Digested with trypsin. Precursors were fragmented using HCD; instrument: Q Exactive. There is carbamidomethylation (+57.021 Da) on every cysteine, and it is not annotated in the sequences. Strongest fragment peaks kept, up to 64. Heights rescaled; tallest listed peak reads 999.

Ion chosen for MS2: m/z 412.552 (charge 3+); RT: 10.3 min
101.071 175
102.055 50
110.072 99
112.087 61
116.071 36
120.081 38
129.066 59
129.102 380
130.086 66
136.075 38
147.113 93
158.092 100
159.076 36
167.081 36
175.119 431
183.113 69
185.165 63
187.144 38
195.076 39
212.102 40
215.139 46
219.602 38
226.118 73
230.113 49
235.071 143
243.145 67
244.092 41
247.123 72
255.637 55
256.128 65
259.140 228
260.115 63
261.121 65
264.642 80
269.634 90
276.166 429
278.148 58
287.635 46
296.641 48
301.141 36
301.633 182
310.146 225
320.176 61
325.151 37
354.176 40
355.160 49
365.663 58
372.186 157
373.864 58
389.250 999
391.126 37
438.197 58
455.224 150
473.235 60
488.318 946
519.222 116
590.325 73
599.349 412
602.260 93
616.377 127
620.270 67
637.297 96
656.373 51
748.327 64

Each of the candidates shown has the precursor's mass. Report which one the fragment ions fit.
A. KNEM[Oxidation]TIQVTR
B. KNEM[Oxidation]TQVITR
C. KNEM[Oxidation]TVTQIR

B: KNEM[Oxidation]TQVITR.

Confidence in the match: near certain
Ions assigned: 175.119 [y1+], 276.166 [y2+], 389.250 [y3+], 488.318 [y4+], 616.377 [y5+], 243.145 [b2+], 372.186 [b3+], 519.222 [b4+], 260.115 [b4++], 620.270 [b5+], 748.327 [b6+], 158.092 [y1-NH3+], 259.140 [y2-NH3+], 599.349 [y5-NH3+], 226.118 [b2-NH3+], 354.176 [b3-H2O+], 355.160 [b3-NH3+], 455.224 [b4-CH4SO+], 602.260 [b5-H2O+], 301.633 [b5-H2O++], 365.663 [b6-H2O++], 187.144 [IT-CO internal], 212.102 [TQ-H2O internal], 215.139 [IT internal], 230.113 [TQ internal], 244.092 [NE internal], 391.126 [NEM[Oxidation] internal], 101.071 [immonium Q], 102.055 [immonium E], 112.087 [immonium R-NH3]